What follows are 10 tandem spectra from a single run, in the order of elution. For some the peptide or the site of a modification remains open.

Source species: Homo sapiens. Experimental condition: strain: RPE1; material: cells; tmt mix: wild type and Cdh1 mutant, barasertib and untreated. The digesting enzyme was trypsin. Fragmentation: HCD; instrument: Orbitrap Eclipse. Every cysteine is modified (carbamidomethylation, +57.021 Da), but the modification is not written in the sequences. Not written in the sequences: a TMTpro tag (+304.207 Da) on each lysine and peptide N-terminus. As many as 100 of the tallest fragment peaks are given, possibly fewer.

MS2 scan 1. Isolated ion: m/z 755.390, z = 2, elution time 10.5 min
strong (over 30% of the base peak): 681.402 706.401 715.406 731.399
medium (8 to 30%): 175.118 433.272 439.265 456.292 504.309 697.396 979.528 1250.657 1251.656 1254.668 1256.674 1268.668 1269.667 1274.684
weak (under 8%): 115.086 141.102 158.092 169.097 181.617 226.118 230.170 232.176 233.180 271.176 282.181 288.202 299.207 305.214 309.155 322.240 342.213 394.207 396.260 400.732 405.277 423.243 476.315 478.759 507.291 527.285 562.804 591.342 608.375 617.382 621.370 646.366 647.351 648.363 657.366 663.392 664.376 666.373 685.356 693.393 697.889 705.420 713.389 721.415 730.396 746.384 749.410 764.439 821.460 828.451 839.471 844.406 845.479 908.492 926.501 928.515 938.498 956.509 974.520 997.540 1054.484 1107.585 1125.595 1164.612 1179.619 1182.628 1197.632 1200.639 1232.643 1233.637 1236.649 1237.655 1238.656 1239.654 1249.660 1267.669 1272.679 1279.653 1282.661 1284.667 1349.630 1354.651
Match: QASGT(+79.97)PQPALR (confidence 0.99)
Share of listed intensity explained: 55% | Bonds covered: 8 of 10 | Observed mass: 1508.765 Da
Peak labels: parent-H3PO4++ (706.401) | y6 (681.402) | b5-H3PO4 (731.399) | y4 (456.292) | b1 (433.272) | y4-NH3 (439.265) | y1 (175.118) | y10-H3PO4 (979.528) | b2 (504.309) | b7-H3PO4 (956.509) | b3 (591.342) | int. PQ (226.118) | a1 (405.277) | b4 (648.363) | y9-H3PO4 (908.492) | y6-NH3 (664.376) | y2-NH3 (271.176) | intact tag (305.214) | y8-H3PO4 (821.460) | int. PA (169.097) | int. PAL (282.181) | y7-H3PO4 (764.439) | y2 (288.202) | int. PQPA (394.207) | b6-H3PO4 (828.451) | y1-NH3 (158.092) | int. PQPAL (507.291) | parent-H2O++ (746.384) | b7 (1054.484) | a2 (476.315) | int. PA-CO (141.102) | y7-H2O (844.406) | y3-NH3 (342.213)

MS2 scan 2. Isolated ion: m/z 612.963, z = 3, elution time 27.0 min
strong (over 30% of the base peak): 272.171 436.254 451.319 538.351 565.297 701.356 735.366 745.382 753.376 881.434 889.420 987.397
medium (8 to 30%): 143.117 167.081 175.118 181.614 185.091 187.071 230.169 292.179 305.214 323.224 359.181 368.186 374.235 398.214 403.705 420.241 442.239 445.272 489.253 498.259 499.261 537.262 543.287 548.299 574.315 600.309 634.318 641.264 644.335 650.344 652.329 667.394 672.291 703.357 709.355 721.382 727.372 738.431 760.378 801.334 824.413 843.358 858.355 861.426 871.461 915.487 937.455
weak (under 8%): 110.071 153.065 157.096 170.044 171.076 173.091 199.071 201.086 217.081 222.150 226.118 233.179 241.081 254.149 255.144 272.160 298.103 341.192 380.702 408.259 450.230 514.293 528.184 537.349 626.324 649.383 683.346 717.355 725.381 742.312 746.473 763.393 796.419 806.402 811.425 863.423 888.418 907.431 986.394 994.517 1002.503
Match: MESTAGITTTTS(+79.97)PR (confidence 0.98)
Share of listed intensity explained: 39% | Bonds covered: 11 of 13 | Observed mass: 1835.867 Da
Peak labels: b6 (881.434) | y2 (272.171) | b4-H2O (735.366) | y7-H3PO4 (745.382) | b1 (436.254) | b4 (753.376) | b2 (565.297) | b5 (824.413) | y6-H3PO4 (644.335) | b3-H2O (634.318) | b3 (652.329) | y5-H3PO4 (543.287) | y1 (175.118) | intact tag (305.214) | y7 (843.358) | y4-H3PO4 (442.239) | y5 (641.264) | y9-H3PO4 (915.487) | y6 (742.312) | b5-H2O (806.402) | y2-NH3 (255.144) | a5 (796.419) | y3-H3PO4 (341.192) | a4 (725.381) | b7 (994.517) | int. GIT (272.160) | int. GIT-H2O (254.149) | a1 (408.259) | b6-H2O (863.423)

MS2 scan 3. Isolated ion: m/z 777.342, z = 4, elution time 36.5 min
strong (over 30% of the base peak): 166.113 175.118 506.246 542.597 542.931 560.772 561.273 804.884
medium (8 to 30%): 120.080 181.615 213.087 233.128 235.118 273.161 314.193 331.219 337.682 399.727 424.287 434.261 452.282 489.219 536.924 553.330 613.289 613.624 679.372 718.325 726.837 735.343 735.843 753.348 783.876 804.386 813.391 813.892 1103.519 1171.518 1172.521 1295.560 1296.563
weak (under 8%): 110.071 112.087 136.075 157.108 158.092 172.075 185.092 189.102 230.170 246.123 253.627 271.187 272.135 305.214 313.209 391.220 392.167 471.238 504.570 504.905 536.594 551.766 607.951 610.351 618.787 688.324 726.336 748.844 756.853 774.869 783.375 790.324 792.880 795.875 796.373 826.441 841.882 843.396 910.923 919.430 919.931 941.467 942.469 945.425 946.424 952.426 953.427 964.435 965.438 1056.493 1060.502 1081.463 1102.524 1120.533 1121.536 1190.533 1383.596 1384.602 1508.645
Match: FTGS(+79.97)FDDDPDPHRDPYGEEVDRR (confidence 0.99)
Share of listed intensity explained: 64% | Bonds covered: 10 of 22 | Observed mass: 3105.339 Da
Peak labels: y9++ iso1 (561.273) | y2++ (166.113) | y9++ (560.772) | int. DPHR (506.246) | y1 (175.118) | y13+++ (542.597) | y13-NH3++ (804.884) | b1 (452.282) | y2 (331.219) | b8-H3PO4 iso1 (1172.521) | b8-H3PO4 (1171.518) | int. PDPHRD (718.325) | y13++ iso1 (813.892) | F immonium (120.080) | b2 (553.330) | y13-H2O++ (804.386) | int. PH (235.118) | b4-H3PO4 (679.372) | y15+++ (613.289) | a1 (424.287) | y9-NH3 (1103.519) | int. DP (213.087) | y13++ (813.391) | y2-NH3 (314.193) | y5++ (337.682) | y4++ (273.161) | b7-H3PO4 (1056.493) | y15-NH3++ (910.923) | y9-H2O (1102.524) | int. PHR (391.220) | b3 (610.351) | int. DP-CO (185.092) | y9-H2O++ (551.766) | intact tag (305.214) | y2-H2O (313.209) | b10-H3PO4 iso1 (1384.602) | y7-NH3 (843.396) | y15++ iso1 (919.931) | H immonium (110.071) | y9 iso1 (1121.536) | b6-H3PO4 iso1 (942.469) | y9 (1120.533) | b6-H3PO4 (941.467) | b10-H3PO4 (1383.596) | y1-H2O (157.108) | y15++ (919.430) | Y immonium (136.075) | b5-H3PO4 (826.441) | y1-NH3 (158.092) | int. RD (272.135) | R-NH3 immonium (112.087)

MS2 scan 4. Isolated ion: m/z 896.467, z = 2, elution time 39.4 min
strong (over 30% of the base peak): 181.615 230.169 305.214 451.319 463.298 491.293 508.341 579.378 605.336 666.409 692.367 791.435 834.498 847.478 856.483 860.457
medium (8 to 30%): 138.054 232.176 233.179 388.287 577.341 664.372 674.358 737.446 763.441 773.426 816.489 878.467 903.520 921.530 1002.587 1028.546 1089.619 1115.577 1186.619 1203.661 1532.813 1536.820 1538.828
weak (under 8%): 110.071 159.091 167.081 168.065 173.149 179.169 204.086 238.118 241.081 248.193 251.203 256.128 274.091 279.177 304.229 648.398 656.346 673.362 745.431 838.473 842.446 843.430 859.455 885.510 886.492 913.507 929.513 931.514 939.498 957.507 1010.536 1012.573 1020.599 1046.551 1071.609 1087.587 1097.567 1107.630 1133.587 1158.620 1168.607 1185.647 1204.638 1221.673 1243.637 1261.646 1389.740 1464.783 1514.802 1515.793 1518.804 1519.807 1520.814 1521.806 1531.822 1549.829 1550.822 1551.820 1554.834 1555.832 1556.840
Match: WNSVS(+79.97)PASAGK (confidence 0.99)
Share of listed intensity explained: 66% | Bonds covered: 10 of 10 | Observed mass: 1790.919 Da
Peak labels: y6 (834.498) | b5-H3PO4 (860.457) | parent-H3PO4++ (847.478) | b1 (491.293) | b3 (692.367) | y2 (508.341) | b2 (605.336) | y4 (666.409) | intact tag (305.214) | a1 (463.298) | y3 (579.378) | y1 (451.319) | b4 (791.435) | y7-H3PO4 (903.520) | a3 (664.372) | b3-H2O (674.358) | y10-H3PO4 (1203.661) | a4 (763.441) | y9-H3PO4 (1089.619) | b7-H3PO4 (1028.546) | y8-H3PO4 (1002.587) | b9-H3PO4 (1186.619) | b8-H3PO4 (1115.577) | b4-H2O (773.426) | y5 (737.446) | y6-H2O (816.489) | a2 (577.341) | int. PAS-H2O (238.118) | b10-H3PO4 (1243.637) | y4-H2O (648.398) | b6-H3PO4 (957.507) | W immonium (159.091) | int. PAS (256.128)

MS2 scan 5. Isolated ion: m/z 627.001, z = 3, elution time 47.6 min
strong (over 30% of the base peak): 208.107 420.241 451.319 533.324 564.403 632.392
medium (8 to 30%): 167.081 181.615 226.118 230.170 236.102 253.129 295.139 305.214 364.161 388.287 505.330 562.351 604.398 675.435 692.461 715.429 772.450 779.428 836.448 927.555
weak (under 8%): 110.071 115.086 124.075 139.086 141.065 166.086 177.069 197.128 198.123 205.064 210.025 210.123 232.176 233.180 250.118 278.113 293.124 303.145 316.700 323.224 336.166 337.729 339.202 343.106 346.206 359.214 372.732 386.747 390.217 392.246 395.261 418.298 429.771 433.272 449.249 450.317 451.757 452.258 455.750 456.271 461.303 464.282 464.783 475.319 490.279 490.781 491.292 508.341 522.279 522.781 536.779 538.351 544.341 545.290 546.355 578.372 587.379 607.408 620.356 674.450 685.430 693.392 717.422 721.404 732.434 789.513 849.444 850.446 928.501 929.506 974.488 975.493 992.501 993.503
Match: DLVM(+15.99)GSS(+79.97)PQLK (confidence 0.95)
Share of listed intensity explained: 60% | Bonds covered: 9 of 10 | Observed mass: 1877.981 Da
Peak labels: y1 (451.319) | b3 (632.392) | y2 (564.403) | b2 (533.324) | b1 (420.241) | y3-NH3 (675.435) | b5 (836.448) | intact tag (305.214) | int. PQ (226.118) | b5-CH4SO (772.450) | b4 (779.428) | y3 (692.461) | b4-CH4SO (715.429) | a3 (604.398) | a2 (505.330) | int. M(+15.99)G (205.064) | y4 (789.513) | y5-H3PO4++ (429.771) | y4++ (395.261) | b7-H3PO4 (992.501) | y4-NH3++ (386.747) | int. M(+15.99)G-CO (177.069) | y6++ iso1 (522.781) | int. PQ-CO (198.123) | y3-H2O (674.450) | y6++ (522.279) | a1 (392.246) | int. PQL (339.202)

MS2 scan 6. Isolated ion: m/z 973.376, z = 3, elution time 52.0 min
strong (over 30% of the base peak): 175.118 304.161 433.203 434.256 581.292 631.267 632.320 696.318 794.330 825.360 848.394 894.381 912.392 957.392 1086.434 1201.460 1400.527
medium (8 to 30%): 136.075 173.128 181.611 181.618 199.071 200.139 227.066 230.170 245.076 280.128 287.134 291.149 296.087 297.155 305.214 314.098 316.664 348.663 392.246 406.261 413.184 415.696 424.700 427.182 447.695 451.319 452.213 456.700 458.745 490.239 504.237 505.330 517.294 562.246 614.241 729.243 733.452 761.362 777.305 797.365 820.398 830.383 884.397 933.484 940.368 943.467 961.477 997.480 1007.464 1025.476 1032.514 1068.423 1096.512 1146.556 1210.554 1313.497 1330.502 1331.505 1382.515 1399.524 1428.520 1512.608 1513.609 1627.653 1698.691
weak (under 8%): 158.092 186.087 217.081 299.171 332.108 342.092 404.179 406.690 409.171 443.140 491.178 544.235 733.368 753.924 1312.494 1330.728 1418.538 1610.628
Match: EM(+15.99)DESLANLS(+79.97)EDEYYS(+79.97)EEER (confidence 0.99)
Share of listed intensity explained: 66% | Bonds covered: 13 of 19 | Observed mass: 2917.106 Da
Peak labels: b5 (912.392) | y6-H3PO4 (794.330) | b5-H2O (894.381) | y7-H3PO4 (957.392) | b1 (434.256) | y5-H3PO4 (631.267) | y2 (304.161) | b3 (696.318) | y8-H3PO4 (1086.434) | b5-CH4SO (848.394) | y1 (175.118) | b2 (581.292) | b4 (825.360) | y9-H3PO4 (1201.460) | b3-CH4SO (632.320) | y3 (433.203) | int. DE (245.076) | b7 (1096.512) | b6 (1025.476) | b4-CH4SO (761.362) | b7-CH4SO (1032.514) | int. DES-H2O (314.098) | Y immonium (136.075) | b6-CH4SO (961.477) | int. ES-H2O (199.071) | y4 (562.246) | b8-CH4SO (1146.556) | intact tag (305.214) | y10-H3PO4 iso1 (1331.505) | b8 (1210.554) | b6-H2O (1007.464) | a6 (997.480) | y10-H3PO4 (1330.502) | int. DE-H2O (227.066) | y5 (729.243) | b2-CH4SO (517.294) | a5 (884.397) | y2-NH3 (287.134) | a1 (406.261) | a4 (797.365) | int. ES (217.081) | y1-NH3 (158.092) | int. LAN (299.171) | int. AN (186.087) | int. DES (332.108) | y4-H2O (544.235)

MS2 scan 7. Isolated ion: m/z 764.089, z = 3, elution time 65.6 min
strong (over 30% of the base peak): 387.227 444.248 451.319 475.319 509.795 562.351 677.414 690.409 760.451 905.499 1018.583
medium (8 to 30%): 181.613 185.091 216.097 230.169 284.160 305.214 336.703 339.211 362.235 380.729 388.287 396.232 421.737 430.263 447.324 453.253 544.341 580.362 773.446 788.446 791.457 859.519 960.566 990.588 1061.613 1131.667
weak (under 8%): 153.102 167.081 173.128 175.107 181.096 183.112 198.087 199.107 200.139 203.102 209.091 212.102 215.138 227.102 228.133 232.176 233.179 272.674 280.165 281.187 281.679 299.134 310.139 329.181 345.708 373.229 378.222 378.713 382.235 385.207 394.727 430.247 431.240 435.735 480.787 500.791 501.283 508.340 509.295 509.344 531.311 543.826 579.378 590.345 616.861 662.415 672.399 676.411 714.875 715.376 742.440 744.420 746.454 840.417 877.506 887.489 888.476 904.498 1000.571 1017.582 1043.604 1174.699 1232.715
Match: GISQTNLITTVT(+79.97)PEK (confidence 0.99)
Share of listed intensity explained: 66% | Bonds covered: 12 of 14 | Observed mass: 2289.245 Da
Peak labels: y3 (677.414) | b6 (905.499) | y1 (451.319) | b7 (1018.583) | y4-H3PO4 (760.451) | b2 (475.319) | b4 (690.409) | b3 (562.351) | y4-H3PO4++ (380.729) | y2 (580.362) | b5 (791.457) | y3++ (339.211) | y7-H3PO4 (1061.613) | b8 (1131.667) | b5-H2O (773.446) | y5-H3PO4 (859.519) | b1 (362.235) | int. SQ (216.097) | a7 (990.588) | intact tag (305.214) | y5-H3PO4++ (430.263) | b3-H2O (544.341) | a2 (447.324) | y6-H3PO4 (960.566) | int. TT-H2O (185.091) | int. SQ-H2O (198.087) | b4-H2O (672.399) | b6-H2O (887.489) | int. TT (203.102) | a6 (877.506) | y2-H2O++ (281.679) | y6-H3PO4++ (480.787) | a4 (662.415) | int. PE-CO (199.107) | int. PE-H2O (209.091) | y7-H3PO4++ (531.311) | int. NL-CO (200.139) | b6-NH3 (888.476) | b9 (1232.715) | y8-H3PO4 (1174.699) | int. ISQ (329.181) | y4-H2O (840.417) | int. PE (227.102) | int. TT-CO (175.107) | int. IT (215.138) | b7-H2O (1000.571) | int. NL (228.133)

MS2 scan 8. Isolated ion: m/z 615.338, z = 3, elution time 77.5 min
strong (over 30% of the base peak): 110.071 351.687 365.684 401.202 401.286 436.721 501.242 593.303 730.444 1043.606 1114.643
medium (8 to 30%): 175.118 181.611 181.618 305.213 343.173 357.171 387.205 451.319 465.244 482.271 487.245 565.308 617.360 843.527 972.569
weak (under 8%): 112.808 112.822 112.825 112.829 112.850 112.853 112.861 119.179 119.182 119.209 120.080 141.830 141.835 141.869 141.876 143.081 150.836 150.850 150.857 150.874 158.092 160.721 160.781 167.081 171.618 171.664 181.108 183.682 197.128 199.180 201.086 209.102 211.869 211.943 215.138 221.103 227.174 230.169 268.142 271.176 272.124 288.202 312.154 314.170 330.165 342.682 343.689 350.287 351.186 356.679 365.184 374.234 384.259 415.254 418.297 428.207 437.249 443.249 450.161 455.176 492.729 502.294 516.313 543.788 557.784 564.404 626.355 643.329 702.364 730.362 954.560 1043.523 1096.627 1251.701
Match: CQHAAEIITDLLR (confidence 0.99)
Share of listed intensity explained: 70% | Bonds covered: 12 of 12 | Observed mass: 1842.992 Da
Peak labels: b3++ (365.684) | b2 (593.303) | H immonium (110.071) | y9 (1043.606) | b6++ (501.242) | b4++ (401.202) | y3 (401.286) | b5++ (436.721) | y6 (730.444) | y10 (1114.643) | b1 (465.244) | y8 (972.569) | y1 (175.118) | y7 (843.527) | y5 (617.360) | a2 (565.308) | intact tag (305.213) | b3-NH3++ (357.171) | int. ITD (330.165) | y11 (1251.701) | int. IITD (443.249) | y2-NH3 (271.176) | int. AEI (314.170) | y4 (516.313) | a1 (437.249) | b7++ (557.784) | y3-NH3 (384.259) | int. II-CO (199.180) | int. HA (209.102) | int. II (227.174) | y11++ (626.355) | b6-NH3++ (492.729) | y1-NH3 (158.092) | b3 (730.362) | int. AAE (272.124) | b3-H2O++ (356.679) | int. ITD-H2O (312.154) | y2 (288.202) | a3 (702.364) | int. IT-H2O (197.128) | int. AE (201.086) | y10-H2O (1096.627) | int. AA (143.081) | int. IT (215.138) | int. HA-CO (181.108) | y8-H2O (954.560) | b5-NH3++ (428.207)

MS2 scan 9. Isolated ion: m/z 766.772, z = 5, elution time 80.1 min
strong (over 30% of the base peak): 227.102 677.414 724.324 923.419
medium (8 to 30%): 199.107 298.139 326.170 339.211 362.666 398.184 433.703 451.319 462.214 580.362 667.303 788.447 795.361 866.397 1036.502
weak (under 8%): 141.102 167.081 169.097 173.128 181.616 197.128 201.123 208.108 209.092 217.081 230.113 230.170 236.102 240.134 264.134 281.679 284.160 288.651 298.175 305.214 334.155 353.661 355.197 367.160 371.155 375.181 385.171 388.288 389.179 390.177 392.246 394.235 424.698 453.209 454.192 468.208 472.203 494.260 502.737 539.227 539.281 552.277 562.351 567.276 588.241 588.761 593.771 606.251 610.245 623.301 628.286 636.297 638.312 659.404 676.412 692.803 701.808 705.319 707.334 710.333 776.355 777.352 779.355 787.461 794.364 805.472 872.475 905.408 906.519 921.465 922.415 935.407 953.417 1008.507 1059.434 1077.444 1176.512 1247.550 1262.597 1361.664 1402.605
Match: SCDGAAGLPEVPAESSSS(+79.97)PPGSEVASLTQPEK (confidence 0.55); alternatively SCDGAAGLPEVPAES(+79.97)SSSPPGSEVASLTQPEK (confidence 0.15); alternatively SCDGAAGLPEVPAESS(+79.97)SSPPGSEVASLTQPEK (confidence 0.10); alternatively SCDGAAGLPEVPAESSS(+79.97)SPPGSEVASLTQPEK (confidence 0.10)
Localization is not certain.
Observed mass: 3828.824 Da
Peak labels (top candidate): y3 (677.414) | b7 (923.419) | b4 (724.324) | int. PE (227.102) | y1 (451.319) | y3++ (339.211) | b5 (795.361) | b8 (1036.502) | int. PEV (326.170) | y2 (580.362) | b6 (866.397) | b3 (667.303) | int. PE-CO (199.107) | int. PAE (298.139) | y4-NH3 (788.447) | int. PEVPAE (623.301) | y5 (906.519) | a8 (1008.507) | y4-H2O++ (394.235) | b1 (392.246) | int. TQ (230.113) | b5-H2O (777.352) | intact tag (305.214) | int. PAES (385.171) | int. SL-CO (173.128) | int. PA (169.097) | int. PPGSE (468.208) | y2-H2O (562.351) | y4 (805.472) | b2 (552.277) | y4-H2O (787.461) | int. PPGSEV (567.276) | int. SL (201.123) | b10 (1262.597) | int. PGSE (371.155) | y14++ (872.475) | int. VP (197.128) | int. PEVPA (494.260) | int. PAESS (472.203) | b11 (1361.664) | int. PE-H2O (209.092) | b7-H2O (905.408) | int. PA-CO (141.102) | y2-H2O++ (281.679) | y3-H2O (659.404) | int. ES (217.081)

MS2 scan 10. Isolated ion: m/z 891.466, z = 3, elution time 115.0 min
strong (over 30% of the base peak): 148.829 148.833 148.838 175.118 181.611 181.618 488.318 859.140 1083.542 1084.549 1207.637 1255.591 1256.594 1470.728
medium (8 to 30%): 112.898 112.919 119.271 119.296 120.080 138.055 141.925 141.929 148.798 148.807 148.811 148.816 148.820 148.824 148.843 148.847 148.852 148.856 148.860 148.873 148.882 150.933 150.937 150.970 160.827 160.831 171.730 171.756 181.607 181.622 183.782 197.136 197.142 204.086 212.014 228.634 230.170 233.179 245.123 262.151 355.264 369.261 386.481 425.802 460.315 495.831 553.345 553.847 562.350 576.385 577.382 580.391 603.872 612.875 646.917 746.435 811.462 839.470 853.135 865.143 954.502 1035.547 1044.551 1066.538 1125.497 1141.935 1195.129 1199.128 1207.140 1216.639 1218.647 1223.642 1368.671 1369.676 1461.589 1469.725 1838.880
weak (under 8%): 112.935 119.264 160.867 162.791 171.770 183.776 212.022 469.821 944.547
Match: KIS(+79.97)ADTIGDEGFFDLLSR (confidence 0.99)
Share of listed intensity explained: 32% | Bonds covered: 10 of 17 | Observed mass: 2671.376 Da
Peak labels: y4 (488.318) | y9 iso1 (1084.549) | y11 iso1 (1256.594) | y9 (1083.542) | y11 (1255.591) | y1 (175.118) | b5-H3PO4++ iso1 (553.847) | y8 (954.502) | b5-H3PO4++ (553.345) | b1++ (369.261) | F immonium (120.080) | b3-H3PO4++ (460.315) | b9-H3PO4++ (746.435) | b6-H3PO4++ (603.872) | y12 iso1 (1369.676) | b11-H3PO4++ (839.470) | b2++ (425.802) | y12 (1368.671) | y2-NH3 (245.123) | y13 (1469.725) | b4-H3PO4++ (495.831) | y2 (262.151)